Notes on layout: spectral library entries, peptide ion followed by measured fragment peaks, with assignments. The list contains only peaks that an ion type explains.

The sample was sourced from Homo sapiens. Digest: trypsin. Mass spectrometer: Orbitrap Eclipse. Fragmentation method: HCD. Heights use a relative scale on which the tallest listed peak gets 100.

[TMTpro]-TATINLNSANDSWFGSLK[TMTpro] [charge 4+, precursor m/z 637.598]
Mz 120.081 Int 49 imm. F;
Mz 159.091 Int 35 imm. W;
Mz 205.097 Int 7 internal FG;
Mz 230.077 Int 6 internal ND;
Mz 274.118 Int 7 internal SW;
Mz 305.215 Int 18 intact tag;
Mz 388.146 Int 7 internal SAND;
Mz 406.262 Int 9 b1;
Mz 451.320 Int 100 y1;
Mz 477.299 Int 23 b2;
Mz 550.352 Int 5 a3;
Mz 560.335 Int 13 b3-H2O;
Mz 564.404 Int 16 y2;
Mz 578.347 Int 42 b3;
Mz 651.436 Int 8 y3;
Mz 663.436 Int 5 a4;
Mz 673.421 Int 8 b4-H2O;
Mz 691.431 Int 25 b4;
Mz 708.456 Int 29 y4;
Mz 805.474 Int 40 b5;
Mz 837.514 Int 5 y5-H2O;
Mz 855.525 Int 9 y5;
Mz 918.560 Int 12 b6;
Mz 1032.598 Int 11 b7;
Mz 1119.627 Int 6 b8
Estimated confidence: 0.99

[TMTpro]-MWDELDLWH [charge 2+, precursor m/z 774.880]
Mz 110.071 Int 37 imm. H;
Mz 156.077 Int 100 y1;
Mz 159.091 Int 40 imm. W;
Mz 305.214 Int 10 intact tag;
Mz 324.145 Int 8 y2-H2O;
Mz 342.156 Int 12 y2;
Mz 436.255 Int 30 b1;
Mz 622.335 Int 18 b2;
Mz 737.360 Int 24 b3;
Mz 866.404 Int 25 b4;
Mz 1094.514 Int 76 b6
Estimated confidence: 0.99

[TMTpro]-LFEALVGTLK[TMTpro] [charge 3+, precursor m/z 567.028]
Mz 120.080 Int 3 imm. F;
Mz 157.097 Int 1 internal VG;
Mz 159.076 Int 2 internal GT;
Mz 185.164 Int 2 internal LV-CO;
Mz 213.159 Int 1 internal LV;
Mz 240.134 Int 3 internal VGT-H2O;
Mz 258.144 Int 2 internal VGT;
Mz 277.118 Int 2 internal FE;
Mz 282.705 Int 2 y2 2+;
Mz 305.214 Int 7 intact tag;
Mz 352.735 Int 8 y4-H2O 2+;
Mz 390.303 Int 5 a1;
Mz 418.298 Int 22 b1;
Mz 451.319 Int 66 y1;
Mz 537.371 Int 1 a2;
Mz 564.404 Int 21 y2;
Mz 565.366 Int 17 b2;
Mz 665.452 Int 9 y3;
Mz 666.414 Int 4 a3;
Mz 694.409 Int 59 b3;
Mz 704.462 Int 13 y4-H2O;
Mz 722.472 Int 28 y4;
Mz 737.451 Int 8 a4;
Mz 765.446 Int 100 b4;
Mz 803.530 Int 5 y5-H2O;
Mz 821.541 Int 5 y5;
Mz 850.535 Int 6 a5;
Mz 860.520 Int 1 b5-H2O;
Mz 878.530 Int 45 b5;
Mz 977.597 Int 3 b6;
Mz 1034.616 Int 2 b7;
Mz 1117.658 Int 2 b8-H2O
Estimated confidence: 0.99